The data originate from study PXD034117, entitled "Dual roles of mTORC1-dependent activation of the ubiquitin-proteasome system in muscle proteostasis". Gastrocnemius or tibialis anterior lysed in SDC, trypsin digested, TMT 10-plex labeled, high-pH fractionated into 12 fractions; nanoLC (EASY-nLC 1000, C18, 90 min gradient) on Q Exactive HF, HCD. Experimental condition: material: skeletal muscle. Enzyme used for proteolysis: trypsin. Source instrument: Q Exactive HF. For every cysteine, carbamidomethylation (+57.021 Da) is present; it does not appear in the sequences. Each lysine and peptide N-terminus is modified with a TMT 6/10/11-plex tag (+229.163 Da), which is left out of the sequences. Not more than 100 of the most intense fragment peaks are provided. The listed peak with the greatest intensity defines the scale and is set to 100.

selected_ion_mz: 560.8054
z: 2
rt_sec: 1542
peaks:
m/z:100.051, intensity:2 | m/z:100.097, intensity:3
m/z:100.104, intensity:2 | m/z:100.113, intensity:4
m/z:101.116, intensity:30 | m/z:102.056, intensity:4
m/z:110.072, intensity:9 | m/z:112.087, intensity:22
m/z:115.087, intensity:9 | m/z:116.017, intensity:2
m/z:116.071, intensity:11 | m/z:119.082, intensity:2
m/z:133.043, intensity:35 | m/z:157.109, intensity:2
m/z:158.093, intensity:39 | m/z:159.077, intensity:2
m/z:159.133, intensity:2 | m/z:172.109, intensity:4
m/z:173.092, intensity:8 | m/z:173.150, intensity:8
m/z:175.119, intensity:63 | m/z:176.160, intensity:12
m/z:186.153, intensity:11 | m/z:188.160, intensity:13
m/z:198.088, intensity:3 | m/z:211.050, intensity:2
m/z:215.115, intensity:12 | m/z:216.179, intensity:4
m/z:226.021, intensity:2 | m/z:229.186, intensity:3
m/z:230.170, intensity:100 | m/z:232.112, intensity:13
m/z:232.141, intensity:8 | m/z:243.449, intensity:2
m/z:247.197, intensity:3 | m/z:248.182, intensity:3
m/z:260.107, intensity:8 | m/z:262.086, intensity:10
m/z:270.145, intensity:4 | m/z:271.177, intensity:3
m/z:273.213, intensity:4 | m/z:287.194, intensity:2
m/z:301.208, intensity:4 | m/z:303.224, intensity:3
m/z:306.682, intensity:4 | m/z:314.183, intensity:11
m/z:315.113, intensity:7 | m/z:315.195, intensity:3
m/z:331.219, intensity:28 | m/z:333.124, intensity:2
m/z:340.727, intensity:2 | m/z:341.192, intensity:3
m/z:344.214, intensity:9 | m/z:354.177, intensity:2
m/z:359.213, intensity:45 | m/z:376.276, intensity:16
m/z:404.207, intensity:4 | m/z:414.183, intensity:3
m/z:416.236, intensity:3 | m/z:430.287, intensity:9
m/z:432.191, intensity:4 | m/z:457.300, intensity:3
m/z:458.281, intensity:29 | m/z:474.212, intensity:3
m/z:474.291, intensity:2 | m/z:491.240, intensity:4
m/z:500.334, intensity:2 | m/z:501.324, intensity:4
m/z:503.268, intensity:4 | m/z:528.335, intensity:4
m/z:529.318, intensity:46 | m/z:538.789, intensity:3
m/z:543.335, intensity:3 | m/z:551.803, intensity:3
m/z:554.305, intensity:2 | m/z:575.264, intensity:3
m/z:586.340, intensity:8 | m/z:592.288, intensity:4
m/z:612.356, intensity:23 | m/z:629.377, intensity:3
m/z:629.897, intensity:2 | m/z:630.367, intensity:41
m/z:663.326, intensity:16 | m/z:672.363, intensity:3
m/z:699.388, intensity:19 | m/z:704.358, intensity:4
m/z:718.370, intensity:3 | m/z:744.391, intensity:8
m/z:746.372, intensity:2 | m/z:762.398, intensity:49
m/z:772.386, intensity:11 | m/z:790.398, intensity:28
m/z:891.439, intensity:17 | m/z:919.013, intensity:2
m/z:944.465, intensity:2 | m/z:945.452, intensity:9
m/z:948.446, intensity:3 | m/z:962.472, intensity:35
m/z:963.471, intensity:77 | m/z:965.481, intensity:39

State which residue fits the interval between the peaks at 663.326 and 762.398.
For a gap of 99.072, the match is valine (V), with residue mass 99.068.

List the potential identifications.
1. EVATCVGR (prob. 99%)

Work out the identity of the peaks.
102.056 imm E
112.087 imm R-NH3
133.043 imm C(cam)
157.109 y(1)-H2O
158.093 y(1)-NH3
173.092 int. AT
175.119 y(1)
215.115 y(2)-NH3
230.170 whole tag
232.112 int. CV-CO
232.141 y(2)
260.107 int. CV
262.086 int. TC
314.183 y(3)-NH3
315.113 int. ATC-H2O
331.219 a(1)
333.124 int. ATC
359.213 b(1)
430.287 a(2)
432.191 int. VATC
458.281 b(2)
474.212 y(4)-NH3
491.240 y(4)
501.324 a(3)
529.318 b(3)
551.803 precursor-H2O++
575.264 y(5)-NH3
592.288 y(5)
612.356 b(4)-H2O
630.367 b(4)
663.326 y(6)
762.398 y(7)
772.386 b(5)-H2O
790.398 b(5)

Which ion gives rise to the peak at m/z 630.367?
Ion b(4) is the peak at m/z 630.367: the first 4 residues (EVAT), charge 1+.

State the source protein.
Cell surface glycoprotein MUC18 (Mcam, Q8R2Y2), residues 159 to 166.